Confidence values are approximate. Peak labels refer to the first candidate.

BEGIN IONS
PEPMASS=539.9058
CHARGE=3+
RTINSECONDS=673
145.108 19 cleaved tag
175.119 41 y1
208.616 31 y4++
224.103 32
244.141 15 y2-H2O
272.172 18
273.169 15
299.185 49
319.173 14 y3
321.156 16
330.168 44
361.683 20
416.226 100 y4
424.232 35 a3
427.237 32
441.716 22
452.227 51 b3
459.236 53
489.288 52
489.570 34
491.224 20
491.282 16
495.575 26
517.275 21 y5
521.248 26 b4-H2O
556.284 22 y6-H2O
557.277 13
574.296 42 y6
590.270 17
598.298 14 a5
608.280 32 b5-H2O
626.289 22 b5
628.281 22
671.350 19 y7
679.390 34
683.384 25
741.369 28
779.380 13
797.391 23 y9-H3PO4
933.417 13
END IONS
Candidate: (itraq4)-SGYSSPGS(ph)PGTPGSR (0.95)
PTMs: an iTRAQ 4-plex tag on the N-terminus and phosphorylation on S8
Calculated monoisotopic mass: 1616.6954 Da
Precursor error: +0.1 ppm
Intensity explained: 46%
From protein: Microtubule-associated protein tau (MAPT, P10636)
Measured neutral mass: 1616.696 Da
Stretches of unproven order: S1-Y3, P6-S8, G13-S14

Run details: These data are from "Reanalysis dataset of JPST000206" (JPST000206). Sample organism: Homo sapiens. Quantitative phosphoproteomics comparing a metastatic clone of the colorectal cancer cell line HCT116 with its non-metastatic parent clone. The proteins had been digested by trypsin. Acquired on LTQ Orbitrap Velos.